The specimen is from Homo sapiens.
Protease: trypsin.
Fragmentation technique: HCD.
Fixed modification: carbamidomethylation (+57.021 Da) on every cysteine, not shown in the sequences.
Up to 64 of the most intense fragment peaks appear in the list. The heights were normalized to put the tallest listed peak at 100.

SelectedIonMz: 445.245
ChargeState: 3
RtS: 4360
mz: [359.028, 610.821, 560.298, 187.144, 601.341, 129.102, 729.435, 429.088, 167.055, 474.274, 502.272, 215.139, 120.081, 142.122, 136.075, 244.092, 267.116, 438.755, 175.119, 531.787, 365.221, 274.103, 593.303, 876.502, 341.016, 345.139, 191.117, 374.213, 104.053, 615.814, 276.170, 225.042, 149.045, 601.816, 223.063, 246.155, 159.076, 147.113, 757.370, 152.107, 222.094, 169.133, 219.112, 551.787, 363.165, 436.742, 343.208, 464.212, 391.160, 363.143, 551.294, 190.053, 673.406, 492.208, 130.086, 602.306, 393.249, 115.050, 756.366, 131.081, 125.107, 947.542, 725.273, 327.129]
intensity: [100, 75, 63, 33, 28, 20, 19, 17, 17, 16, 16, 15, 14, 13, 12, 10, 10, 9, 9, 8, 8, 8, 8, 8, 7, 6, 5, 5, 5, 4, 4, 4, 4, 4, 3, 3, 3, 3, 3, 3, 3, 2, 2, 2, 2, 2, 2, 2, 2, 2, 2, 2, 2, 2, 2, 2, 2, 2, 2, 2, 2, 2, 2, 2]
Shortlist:
* ITGDAFKVQQAR	confident
Intensity explained: 59%
Protein: Far upstream element-binding protein 3 (FUBP3, Q96I24)
Species: Homo sapiens
Neutral mass: 1332.713 Da
Order not fixed by the main ion series: none
Explained peaks: immonium F (120.08), int TG-28 (131.08), int TG (159.08), y1 (175.12), a2 (187.14), int AF-28 (191.12), b2 (215.14), int AF (219.11), int GDA (244.09), y2 (246.16), int TGD (274.10), int FK (276.17), int TGDA (345.14), y6^2 (365.22), y3 (374.21), int GDAF (391.16), y7^2 (438.76), y8^2 (474.27), y4 (502.27), y9^2 (531.79), y10-18^2 (551.29), y10-17^2 (551.79), y10^2 (560.30), y5 (601.34), y11-18^2 (601.82), y11-17^2 (602.31), y11^2 (610.82), y6 (729.44), y7 (876.50), y8 (947.54)